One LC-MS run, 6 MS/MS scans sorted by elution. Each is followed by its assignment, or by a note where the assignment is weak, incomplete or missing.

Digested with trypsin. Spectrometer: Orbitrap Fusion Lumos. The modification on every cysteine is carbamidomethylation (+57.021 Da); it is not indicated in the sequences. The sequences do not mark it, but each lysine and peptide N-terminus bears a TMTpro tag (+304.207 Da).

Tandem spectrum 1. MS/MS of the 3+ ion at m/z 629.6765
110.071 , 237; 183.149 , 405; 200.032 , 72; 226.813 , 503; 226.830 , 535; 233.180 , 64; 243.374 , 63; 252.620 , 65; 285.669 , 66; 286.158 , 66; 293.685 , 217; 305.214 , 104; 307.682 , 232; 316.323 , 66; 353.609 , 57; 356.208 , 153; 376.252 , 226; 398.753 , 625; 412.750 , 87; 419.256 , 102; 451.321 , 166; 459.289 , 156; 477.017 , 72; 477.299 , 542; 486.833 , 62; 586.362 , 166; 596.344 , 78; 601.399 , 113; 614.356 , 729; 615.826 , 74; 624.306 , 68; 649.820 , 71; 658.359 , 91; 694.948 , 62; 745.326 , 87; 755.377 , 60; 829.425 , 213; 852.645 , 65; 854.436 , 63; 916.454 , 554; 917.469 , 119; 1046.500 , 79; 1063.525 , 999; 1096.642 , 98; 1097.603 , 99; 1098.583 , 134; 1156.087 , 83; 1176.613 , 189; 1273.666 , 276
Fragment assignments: 658.36 is y6, 829.43 is y8, 916.45 is y9, 1063.53 is y10, 1176.61 is y11, 1273.67 is y12, 376.25 is b1, 477.30 is b2, 614.36 is b3, 307.68 is b3++, 356.21 is b4++, 412.75 is b5++, 755.38 is y7-NH3, 1046.50 is y10-NH3, 459.29 is b2-H2O, 596.34 is b3-H2O, 1097.60 is b8-H2O, 586.36 is a3, 110.07 is H immonium, 305.21 is cleaved tag
Hits:
  ATHPIFSGNAANNLR, 99%

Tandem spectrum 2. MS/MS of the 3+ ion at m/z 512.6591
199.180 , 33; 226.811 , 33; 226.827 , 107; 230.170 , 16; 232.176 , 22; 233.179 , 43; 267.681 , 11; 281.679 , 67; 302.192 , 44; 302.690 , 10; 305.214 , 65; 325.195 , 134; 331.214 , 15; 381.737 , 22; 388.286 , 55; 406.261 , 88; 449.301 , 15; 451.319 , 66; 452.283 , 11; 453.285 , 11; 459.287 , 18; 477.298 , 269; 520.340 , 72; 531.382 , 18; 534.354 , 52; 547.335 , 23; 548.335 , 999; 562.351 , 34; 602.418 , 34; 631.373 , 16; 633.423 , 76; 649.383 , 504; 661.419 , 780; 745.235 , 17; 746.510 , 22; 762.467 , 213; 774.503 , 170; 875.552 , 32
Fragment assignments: 451.32 is y1, 534.35 is y2, 267.68 is y2++, 649.38 is y3, 325.20 is y3++, 762.47 is y4, 381.74 is y4++, 875.55 is y5, 406.26 is b1, 477.30 is b2, 548.34 is b3, 661.42 is b4, 774.50 is b5, 631.37 is y3-H2O, 459.29 is b2-H2O, 449.30 is a2, 520.34 is a3, 633.42 is a4, 746.51 is a5, 305.21 is cleaved tag
Hits:
  TAAILLDT[-18.0106]K, 85%

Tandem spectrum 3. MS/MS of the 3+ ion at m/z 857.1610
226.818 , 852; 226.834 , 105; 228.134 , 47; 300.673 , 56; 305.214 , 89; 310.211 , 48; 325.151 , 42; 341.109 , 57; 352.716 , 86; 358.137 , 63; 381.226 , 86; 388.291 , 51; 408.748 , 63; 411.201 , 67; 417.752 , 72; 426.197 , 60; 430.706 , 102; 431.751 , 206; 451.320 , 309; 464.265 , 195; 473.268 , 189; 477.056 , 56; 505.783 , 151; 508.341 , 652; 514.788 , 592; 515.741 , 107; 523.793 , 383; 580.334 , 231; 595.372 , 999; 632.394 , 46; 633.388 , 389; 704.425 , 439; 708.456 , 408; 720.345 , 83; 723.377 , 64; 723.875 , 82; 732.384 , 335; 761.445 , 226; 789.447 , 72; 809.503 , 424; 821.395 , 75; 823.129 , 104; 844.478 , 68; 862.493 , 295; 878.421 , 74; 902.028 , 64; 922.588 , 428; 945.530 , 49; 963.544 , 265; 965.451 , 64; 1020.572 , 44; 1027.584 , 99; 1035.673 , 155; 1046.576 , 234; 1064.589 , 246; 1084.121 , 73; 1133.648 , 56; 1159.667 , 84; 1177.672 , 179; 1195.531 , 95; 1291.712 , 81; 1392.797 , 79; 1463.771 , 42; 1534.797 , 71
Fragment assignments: 451.32 is y1, 508.34 is y2, 595.37 is y3, 708.46 is y4, 809.50 is y5, 922.59 is y6, 1035.67 is y7, 1392.80 is y11, 633.39 is b4, 704.43 is b5, 761.45 is b6, 862.49 is b7, 963.54 is b8, 1064.59 is b9, 1177.67 is b10, 1291.71 is b11, 1463.77 is b13, 1534.80 is b14, 844.48 is b7-H2O, 945.53 is b8-H2O, 1046.58 is b9-H2O, 1159.67 is b10-H2O, 228.13 is internal LN, 358.14 is internal NN[+0.9840]GA, 305.21 is cleaved tag
Hits:
  GGTLAGTTTLNN[+0.9840]GAILTLSGK, 90%

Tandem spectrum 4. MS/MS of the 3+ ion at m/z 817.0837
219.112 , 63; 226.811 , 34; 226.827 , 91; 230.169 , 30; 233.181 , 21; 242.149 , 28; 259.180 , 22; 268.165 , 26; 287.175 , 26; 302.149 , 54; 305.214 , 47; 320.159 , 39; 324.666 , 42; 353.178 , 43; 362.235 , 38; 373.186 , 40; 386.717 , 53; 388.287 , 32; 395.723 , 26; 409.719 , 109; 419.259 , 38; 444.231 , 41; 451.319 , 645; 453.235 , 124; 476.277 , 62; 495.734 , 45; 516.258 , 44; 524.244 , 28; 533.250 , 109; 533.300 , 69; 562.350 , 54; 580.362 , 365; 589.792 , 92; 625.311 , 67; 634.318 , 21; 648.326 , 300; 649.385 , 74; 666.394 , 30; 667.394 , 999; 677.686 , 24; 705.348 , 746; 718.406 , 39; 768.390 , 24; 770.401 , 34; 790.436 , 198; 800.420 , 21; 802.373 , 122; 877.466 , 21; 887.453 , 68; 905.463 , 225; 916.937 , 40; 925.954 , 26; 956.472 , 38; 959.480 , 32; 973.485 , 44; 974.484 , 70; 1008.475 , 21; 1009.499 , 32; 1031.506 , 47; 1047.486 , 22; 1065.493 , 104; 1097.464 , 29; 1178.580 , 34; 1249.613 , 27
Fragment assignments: 451.32 is y1, 580.36 is y2, 362.24 is b1, 419.26 is b2, 476.28 is b3, 648.33 is b5, 1008.48 is b8, 1065.49 is b9, 1178.58 is b10, 1249.61 is b11, 562.35 is y2-H2O, 1047.49 is b9-H2O, 242.15 is internal GLA, 305.21 is cleaved tag
Hits:
  GGGDGISCGLASAVMCAEK as its M+1 isotope, 90%

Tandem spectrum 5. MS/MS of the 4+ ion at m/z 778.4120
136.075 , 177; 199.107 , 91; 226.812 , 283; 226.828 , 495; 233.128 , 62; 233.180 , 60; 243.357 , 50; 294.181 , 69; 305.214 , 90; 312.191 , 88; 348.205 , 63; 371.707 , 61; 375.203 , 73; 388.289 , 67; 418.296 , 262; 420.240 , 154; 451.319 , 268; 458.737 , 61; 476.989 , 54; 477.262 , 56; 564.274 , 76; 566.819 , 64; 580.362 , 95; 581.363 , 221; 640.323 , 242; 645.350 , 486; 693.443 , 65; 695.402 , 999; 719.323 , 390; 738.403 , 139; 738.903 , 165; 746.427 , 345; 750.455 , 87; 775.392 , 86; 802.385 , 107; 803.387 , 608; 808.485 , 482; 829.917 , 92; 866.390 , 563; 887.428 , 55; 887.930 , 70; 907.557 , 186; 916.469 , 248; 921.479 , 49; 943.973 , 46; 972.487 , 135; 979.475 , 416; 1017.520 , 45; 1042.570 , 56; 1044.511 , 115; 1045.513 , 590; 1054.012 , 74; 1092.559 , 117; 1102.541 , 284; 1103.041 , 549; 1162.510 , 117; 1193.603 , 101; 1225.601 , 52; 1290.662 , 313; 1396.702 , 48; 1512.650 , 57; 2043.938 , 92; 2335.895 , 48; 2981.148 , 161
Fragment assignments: 451.32 is y1, 580.36 is y2, 693.44 is y3, 1042.57 is y6, 829.92 is y12++, 887.43 is y13++, 943.97 is y14++, 972.49 is y15++, 1054.01 is y16++, 1102.54 is y17++, 418.30 is b1, 581.36 is b2, 695.40 is b3, 808.49 is b4, 907.56 is b5, 1045.51 is y16-NH3++, 136.08 is Y immonium, 305.21 is cleaved tag, 887.93 is y13++ M+1, 1103.04 is y17++ M+1
Hits:
  LYNIVPYGIDATGHIDYADLEK + a sodium ion in place of a proton (+21.982 Da) (site open), 90%

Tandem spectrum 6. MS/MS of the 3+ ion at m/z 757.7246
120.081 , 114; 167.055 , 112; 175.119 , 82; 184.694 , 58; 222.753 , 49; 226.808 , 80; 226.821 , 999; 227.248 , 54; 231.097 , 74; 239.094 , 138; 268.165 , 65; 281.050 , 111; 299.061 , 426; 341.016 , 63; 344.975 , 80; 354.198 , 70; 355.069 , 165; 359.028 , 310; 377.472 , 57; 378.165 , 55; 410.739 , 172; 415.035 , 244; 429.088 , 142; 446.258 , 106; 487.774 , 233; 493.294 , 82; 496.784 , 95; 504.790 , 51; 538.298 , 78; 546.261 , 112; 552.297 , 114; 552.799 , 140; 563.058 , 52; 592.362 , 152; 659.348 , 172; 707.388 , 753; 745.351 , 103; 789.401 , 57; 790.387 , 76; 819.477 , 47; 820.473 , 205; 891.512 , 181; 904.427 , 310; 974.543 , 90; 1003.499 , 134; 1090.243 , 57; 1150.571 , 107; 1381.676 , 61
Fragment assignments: 175.12 is y1, 546.26 is y4, 659.35 is y5, 790.39 is y6, 904.43 is y7, 1003.50 is y8, 1150.57 is y9, 493.29 is b2, 592.36 is b3, 707.39 is b4, 820.47 is b5, 891.51 is b6, 974.54 is b7-H2O, 378.17 is internal TEF, 120.08 is F immonium
Hits:
  STVDLATEFVNMIQNQ[+0.9840]R, 55%
  STVDLATEFVNMIQ[+0.9840]NQR, 35%
  STVDLATEFVNMIQN[+0.9840]QR, 10%
Too few site-determining ions to place the modification firmly.